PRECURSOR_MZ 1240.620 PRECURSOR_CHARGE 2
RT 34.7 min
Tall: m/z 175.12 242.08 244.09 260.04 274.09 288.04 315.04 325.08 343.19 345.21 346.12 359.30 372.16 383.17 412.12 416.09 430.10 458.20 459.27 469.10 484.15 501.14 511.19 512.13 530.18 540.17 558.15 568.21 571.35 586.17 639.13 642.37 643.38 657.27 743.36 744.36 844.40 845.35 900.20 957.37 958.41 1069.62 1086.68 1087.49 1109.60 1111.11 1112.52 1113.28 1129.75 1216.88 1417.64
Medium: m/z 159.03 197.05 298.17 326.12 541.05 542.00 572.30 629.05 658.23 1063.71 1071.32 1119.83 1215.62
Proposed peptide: AAVTWGAQDYSDEELTTALLAVR
ID confidence: 99%
Mods: none | Chemical formula: C109H170N28O38 | From protein: E3 SUMO-protein ligase RanBP2 (Nup358, A0A0B4K7J2) | Taxon: Drosophila melanogaster | Measured neutral mass: 2479.225 Da | Residues the ladder does not order: A1-V3, W5-G6, Q8-Y10, S11-D12
Assignments: immonium W (159.03), y1 (175.12), b3 (242.08), y2 (274.09), b4-H2O (325.08), b4 (343.19), y3 (345.21), y4 (458.20), y4 iso1 (459.27), a5 (501.14), b5-H2O (511.19), b5-H2O iso1 (512.13), b6-H2O (568.21), y5 (571.35), y5 iso1 (572.30), b6 (586.17), y6 (642.37), b7 (657.27), b7 iso1 (658.23), y7 (743.36), y7 iso1 (744.36), y8 (844.40), y8 iso1 (845.35), y9 (957.37), y9 iso1 (958.41), y19^2+ (1069.62), y10 (1086.68), y10 iso1 (1087.49), y20-H2O^2+ (1111.11), y11 (1215.62), y13 (1417.64)

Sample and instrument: Organisms in this study: Drosophila melanogaster and Homo sapiens. Sample conditions: strain: S2. Digestion protease: trypsin. Mass spectrometer: Orbitrap Fusion. Expect fragment mass errors of up to 0.5 m/z.